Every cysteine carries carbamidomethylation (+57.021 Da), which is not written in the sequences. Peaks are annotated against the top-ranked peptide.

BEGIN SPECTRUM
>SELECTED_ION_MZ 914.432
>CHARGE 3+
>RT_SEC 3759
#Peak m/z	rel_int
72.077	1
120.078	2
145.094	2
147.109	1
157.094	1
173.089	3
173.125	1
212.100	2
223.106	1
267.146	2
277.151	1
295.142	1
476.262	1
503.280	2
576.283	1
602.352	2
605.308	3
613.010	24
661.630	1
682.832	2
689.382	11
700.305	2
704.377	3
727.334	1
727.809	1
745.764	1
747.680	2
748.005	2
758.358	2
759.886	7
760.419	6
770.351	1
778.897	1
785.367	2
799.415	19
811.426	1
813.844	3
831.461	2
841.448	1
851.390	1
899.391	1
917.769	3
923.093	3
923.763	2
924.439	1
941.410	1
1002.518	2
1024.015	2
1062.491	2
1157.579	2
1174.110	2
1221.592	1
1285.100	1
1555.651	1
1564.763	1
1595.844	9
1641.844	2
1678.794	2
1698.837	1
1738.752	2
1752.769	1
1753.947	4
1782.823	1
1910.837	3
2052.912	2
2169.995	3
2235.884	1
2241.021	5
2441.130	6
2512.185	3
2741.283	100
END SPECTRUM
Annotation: {"503.28": "y4", "602.35": "y5", "689.38": "y6", "760.42": "y7", "831.46": "y8", "1002.52": "y10", "770.35": "y15²⁺", "2170.00": "y21", "2241.02": "y22", "2441.13": "y24", "2512.19": "y25", "1285.10": "y26²⁺", "173.09": "b2", "1910.84": "b20", "2052.91": "b22", "212.10": "b3-H2O", "2741.28": "prec"}
Suggested sequence: ATGASIASSVDELSPSDLGNAASVEQVK, carrying a potassium ion in place of a proton (+37.956 Da) at an undetermined site 40%

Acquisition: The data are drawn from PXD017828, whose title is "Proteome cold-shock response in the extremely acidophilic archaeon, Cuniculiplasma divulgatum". Sample species: Cuniculiplasma divulgatum. Experimental condition: strain: S5 (JCM 30642T); material: cells; medium: modified DSMZ medium 88. Enzymatic digestion was performed using trypsin.